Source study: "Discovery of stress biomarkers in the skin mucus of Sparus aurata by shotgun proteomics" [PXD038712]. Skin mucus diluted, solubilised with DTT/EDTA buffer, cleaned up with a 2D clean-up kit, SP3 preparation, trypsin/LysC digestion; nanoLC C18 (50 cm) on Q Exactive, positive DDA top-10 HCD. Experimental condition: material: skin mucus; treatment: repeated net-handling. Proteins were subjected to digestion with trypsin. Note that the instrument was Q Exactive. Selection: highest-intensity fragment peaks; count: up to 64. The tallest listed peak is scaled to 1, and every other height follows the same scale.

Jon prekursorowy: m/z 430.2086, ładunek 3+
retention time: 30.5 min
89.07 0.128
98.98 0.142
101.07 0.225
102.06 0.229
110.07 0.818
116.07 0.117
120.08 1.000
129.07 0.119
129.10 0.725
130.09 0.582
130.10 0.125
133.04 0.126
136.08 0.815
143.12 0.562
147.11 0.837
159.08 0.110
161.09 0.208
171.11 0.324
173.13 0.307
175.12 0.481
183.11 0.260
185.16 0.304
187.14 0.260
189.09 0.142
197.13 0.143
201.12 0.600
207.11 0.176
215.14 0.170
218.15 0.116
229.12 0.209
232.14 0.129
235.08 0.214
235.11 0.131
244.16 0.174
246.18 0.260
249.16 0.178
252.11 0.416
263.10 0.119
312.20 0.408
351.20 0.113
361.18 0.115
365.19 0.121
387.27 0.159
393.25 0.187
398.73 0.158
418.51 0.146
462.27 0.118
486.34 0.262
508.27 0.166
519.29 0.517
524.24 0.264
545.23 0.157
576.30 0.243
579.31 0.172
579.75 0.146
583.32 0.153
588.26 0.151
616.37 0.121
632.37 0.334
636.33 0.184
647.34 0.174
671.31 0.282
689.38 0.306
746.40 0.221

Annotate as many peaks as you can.
147.11 -> y1 +K; 246.18 -> y2 +V; 393.25 -> y3 +F; 197.13 -> y3^2; 508.27 -> y4 +D; 579.31 -> y5 +A; 636.33 -> y6 +G; 588.26 -> y10^2; 365.19 -> b3 +LNH; 129.10 -> y1-H2O; 130.09 -> y1-NH3; 579.75 -> y10-NH3^2; 101.07 -> imm Q; 110.07 -> imm H; 120.08 -> imm F; 133.04 -> imm C(cam)

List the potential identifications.
LNHQC[Carbamidomethyl]GADFVK
Confidence: 99%
Not ruled out: none found

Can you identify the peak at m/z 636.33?
Peak at m/z 636.33, assigned y6: the last 6 residues (GADFVK), charge 1+.